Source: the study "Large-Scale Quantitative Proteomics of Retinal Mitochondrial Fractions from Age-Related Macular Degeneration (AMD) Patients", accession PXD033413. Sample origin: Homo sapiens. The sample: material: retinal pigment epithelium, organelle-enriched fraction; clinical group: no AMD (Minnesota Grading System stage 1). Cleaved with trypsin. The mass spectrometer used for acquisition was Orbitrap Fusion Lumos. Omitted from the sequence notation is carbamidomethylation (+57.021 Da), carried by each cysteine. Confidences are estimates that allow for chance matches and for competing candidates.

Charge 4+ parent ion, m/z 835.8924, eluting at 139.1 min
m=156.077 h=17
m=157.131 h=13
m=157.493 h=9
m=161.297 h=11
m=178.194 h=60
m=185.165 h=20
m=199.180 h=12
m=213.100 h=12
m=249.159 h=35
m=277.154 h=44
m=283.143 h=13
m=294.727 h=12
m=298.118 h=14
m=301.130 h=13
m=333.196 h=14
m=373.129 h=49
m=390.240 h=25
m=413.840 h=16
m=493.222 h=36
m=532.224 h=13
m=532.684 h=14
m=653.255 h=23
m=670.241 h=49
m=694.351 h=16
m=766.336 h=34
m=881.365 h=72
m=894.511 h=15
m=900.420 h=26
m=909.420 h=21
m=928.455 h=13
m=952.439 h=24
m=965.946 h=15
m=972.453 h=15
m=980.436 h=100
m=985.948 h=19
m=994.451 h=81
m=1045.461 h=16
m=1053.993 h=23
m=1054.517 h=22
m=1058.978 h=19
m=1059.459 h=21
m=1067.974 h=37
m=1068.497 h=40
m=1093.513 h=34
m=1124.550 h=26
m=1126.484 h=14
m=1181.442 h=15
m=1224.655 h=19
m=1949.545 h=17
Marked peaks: 333.20 is y2, 493.22 is y3, 653.26 is y4, 766.34 is y5, 881.37 is y6, 900.42 is b15-NH3++, 965.95 is b16++, 980.44 is y7, 985.95 is b17-NH3++, 994.45 is b17++, 1058.98 is b18-H2O++, 1059.46 is b18-NH3++, 1067.97 is b18++, 1093.51 is y8
Peptide candidates:
- TSPFNLFHHINTYEDNGFLIVDLCCWK (strong)
Mods: only the fixed ones
Calculated monoisotopic mass: 3339.5481 Da
Intensity explained: 42%
Protein match: Retinoid isomerohydrolase (RPE65, Q16518)
Neutral mass: 3339.540 Da